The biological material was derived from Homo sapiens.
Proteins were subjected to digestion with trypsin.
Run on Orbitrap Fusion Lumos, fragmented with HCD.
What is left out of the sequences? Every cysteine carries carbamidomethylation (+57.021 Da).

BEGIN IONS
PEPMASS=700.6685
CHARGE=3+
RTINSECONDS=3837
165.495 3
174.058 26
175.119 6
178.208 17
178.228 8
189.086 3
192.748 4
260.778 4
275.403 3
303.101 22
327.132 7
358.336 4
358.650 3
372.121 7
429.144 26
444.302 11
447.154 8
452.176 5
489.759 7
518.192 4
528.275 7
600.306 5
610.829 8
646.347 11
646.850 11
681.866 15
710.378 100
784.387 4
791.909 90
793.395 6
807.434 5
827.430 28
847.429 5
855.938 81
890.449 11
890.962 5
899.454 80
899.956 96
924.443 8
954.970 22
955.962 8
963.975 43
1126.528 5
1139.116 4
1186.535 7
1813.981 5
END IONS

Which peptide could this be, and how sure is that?
(+42.01)-MESGAYGAAK(+114.04)AGGSFDLRR
Confidence: confident
Close rivals: nothing close

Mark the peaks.
b(1) (174.06), y(1) (175.12), b(2) (303.10), b(3)-H2O (372.12), b(4)-H2O (429.14), y(3) (444.30), b(4) (447.15), y(9)²⁺ (489.76), b(5) (518.19), y(10)²⁺ (610.83), y(11)²⁺ (646.35), y(11)²⁺ iso1 (646.85), y(12)²⁺ (681.87), y(13)²⁺ (710.38), y(14)²⁺ (791.91), y(15)²⁺ (827.43), y(16)-NH3²⁺ (847.43), y(16)²⁺ (855.94), y(8)-NH3 (890.45), y(17)²⁺ (899.45), y(17)²⁺ iso1 (899.96), y(18)-H2O²⁺ (954.97), y(18)²⁺ (963.98)

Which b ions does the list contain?
b1, b2, b4 and b5.

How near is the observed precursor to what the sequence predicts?
Theoretical m/z = 700.6691, thus error = -0.8 ppm.